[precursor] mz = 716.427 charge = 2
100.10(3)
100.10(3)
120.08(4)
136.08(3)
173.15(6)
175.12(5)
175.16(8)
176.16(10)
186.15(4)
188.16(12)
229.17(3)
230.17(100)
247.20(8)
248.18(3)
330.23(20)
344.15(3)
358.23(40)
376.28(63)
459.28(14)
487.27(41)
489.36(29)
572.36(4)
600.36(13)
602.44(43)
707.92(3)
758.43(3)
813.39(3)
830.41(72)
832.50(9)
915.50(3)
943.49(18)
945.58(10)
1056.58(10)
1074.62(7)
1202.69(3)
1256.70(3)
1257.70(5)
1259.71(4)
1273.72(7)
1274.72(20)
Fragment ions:
230.17,tag ion
330.23,a1
344.15,int(LDD)
358.23,b1
376.28,y1
459.28,a2
487.27,b2
489.36,y2
572.36,a3
600.36,b3
602.44,y3
707.92,prec-NH3²⁺
813.39,b5-NH3
830.41,b5
832.50,y5
915.50,a6
943.49,b6
945.58,y6
1056.58,b7
1074.62,y7
Proposed sequence: [TMT6plex]-QELDDILK[TMT6plex]
Match confidence: 99%
Mods: a TMT 6/10/11-plex tag on the N-terminus and a TMT 6/10/11-plex tag on K8
Explained intensity: 81%
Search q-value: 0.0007
Residues the ladder does not order: none

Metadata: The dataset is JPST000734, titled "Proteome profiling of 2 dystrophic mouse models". The analysed material came from Mus musculus. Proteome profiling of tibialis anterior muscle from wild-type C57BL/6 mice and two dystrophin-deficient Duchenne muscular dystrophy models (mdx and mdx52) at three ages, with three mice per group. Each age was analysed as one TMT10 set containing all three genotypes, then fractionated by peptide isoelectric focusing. Sample conditions: strain: C57BL/6 background; material: tibialis anterior muscle; health: mixed: healthy and Duchenne muscular dystrophy models; time: 16 weeks of age; multiplexed genotypes: wild type, mdx, mdx52 (3 mice each); fraction: IEF fraction 19. Enzyme: trypsin. The measurements used Q Exactive as the mass spectrometer and HCD for fragmentation.